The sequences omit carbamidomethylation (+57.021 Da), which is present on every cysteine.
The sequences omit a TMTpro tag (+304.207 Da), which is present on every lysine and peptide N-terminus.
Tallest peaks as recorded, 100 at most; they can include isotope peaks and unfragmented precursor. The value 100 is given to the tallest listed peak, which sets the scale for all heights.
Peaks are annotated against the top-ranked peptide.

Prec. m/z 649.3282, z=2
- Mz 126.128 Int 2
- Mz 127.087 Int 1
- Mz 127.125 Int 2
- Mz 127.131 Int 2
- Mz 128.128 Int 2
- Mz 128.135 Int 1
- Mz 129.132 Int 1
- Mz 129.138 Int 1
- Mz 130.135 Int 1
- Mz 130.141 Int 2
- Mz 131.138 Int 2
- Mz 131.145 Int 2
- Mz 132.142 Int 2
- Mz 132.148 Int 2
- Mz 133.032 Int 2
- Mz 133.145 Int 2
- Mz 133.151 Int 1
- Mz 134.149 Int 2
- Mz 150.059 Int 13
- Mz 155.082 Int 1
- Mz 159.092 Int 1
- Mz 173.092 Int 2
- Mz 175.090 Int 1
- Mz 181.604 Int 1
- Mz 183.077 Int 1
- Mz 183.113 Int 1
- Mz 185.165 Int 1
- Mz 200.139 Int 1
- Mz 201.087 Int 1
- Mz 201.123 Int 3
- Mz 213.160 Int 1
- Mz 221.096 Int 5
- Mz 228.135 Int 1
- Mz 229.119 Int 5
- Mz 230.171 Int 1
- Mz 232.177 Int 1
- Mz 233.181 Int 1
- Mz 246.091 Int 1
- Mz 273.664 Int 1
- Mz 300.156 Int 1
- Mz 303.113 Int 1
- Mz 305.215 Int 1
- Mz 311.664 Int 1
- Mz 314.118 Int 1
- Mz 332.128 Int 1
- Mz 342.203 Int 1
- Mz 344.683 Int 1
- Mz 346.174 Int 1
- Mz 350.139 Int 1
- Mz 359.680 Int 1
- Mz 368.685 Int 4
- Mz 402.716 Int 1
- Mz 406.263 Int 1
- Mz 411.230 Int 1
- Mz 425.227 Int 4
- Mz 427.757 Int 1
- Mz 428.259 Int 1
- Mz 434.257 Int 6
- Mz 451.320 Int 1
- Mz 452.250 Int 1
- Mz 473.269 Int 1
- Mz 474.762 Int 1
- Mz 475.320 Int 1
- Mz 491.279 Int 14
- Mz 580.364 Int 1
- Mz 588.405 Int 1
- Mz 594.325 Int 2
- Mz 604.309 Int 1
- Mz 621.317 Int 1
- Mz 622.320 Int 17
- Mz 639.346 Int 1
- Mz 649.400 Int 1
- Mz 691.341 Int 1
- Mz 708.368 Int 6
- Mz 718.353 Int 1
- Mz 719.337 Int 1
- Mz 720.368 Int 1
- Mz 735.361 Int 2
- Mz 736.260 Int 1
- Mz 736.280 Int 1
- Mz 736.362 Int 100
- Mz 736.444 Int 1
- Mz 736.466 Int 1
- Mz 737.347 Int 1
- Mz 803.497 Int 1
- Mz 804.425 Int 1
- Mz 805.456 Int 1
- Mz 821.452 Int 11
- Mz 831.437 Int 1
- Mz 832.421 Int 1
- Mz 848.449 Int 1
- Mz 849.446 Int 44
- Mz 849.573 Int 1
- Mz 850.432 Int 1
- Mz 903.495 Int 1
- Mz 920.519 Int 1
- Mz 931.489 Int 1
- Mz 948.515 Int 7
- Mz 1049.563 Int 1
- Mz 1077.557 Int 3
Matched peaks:
- reporter, 126.13
- reporter, 127.13
- reporter, 127.13
- reporter, 128.13
- reporter, 128.14
- reporter, 129.13
- reporter, 129.14
- reporter, 130.14
- reporter, 130.14
- reporter, 131.14
- reporter, 131.15
- reporter, 132.14
- reporter, 132.15
- reporter, 133.15
- reporter, 133.15
- reporter, 134.15
- y1, 150.06
- internal EA-CO, 173.09
- internal EA-H2O, 183.08
- internal IV-CO, 185.17
- internal NI-CO, 200.14
- internal EA, 201.09
- internal VE-CO, 201.12
- internal IV, 213.16
- y2, 221.10
- internal NI, 228.14
- internal VE, 229.12
- internal MN, 246.09
- internal VEA, 300.16
- internal GMN, 303.11
- tag ion, 305.22
- y3-H2O, 332.13
- internal IVE, 342.20
- y3, 350.14
- a1, 406.26
- b1, 434.26
- b2-H2O, 473.27
- b2, 491.28
- a3, 594.33
- b3-H2O, 604.31
- b3, 622.32
- a4, 708.37
- b4-H2O, 718.35
- b4-NH3, 719.34
- b4, 736.36
- a5, 821.45
- b5-H2O, 831.44
- b5-NH3, 832.42
- b5, 849.45
- a6, 920.52
- b6-NH3, 931.49
- b6, 948.52
- a7, 1049.56
- b7, 1077.56
Leading candidate: EGMNIVEAM - 99%
Elemental formula: C48[13C]7H93N11[15N]2O18S2
Calculated monoisotopic mass: 1296.6378 Da
Bonds covered: 8 of 8
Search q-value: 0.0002
Protein: Peptidyl-prolyl cis-trans isomerase A (Ppia, P17742)
Protein positions: 134-142
Species: Mus musculus

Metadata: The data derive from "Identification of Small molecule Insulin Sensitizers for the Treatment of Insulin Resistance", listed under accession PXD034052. The sample is from Mus musculus. The sample: multiplex: pooled TMTpro-16plex channels of mixed experimental conditions. Protease for the digest: trypsin. Recorded with HCD fragmentation (instrument: Orbitrap Eclipse).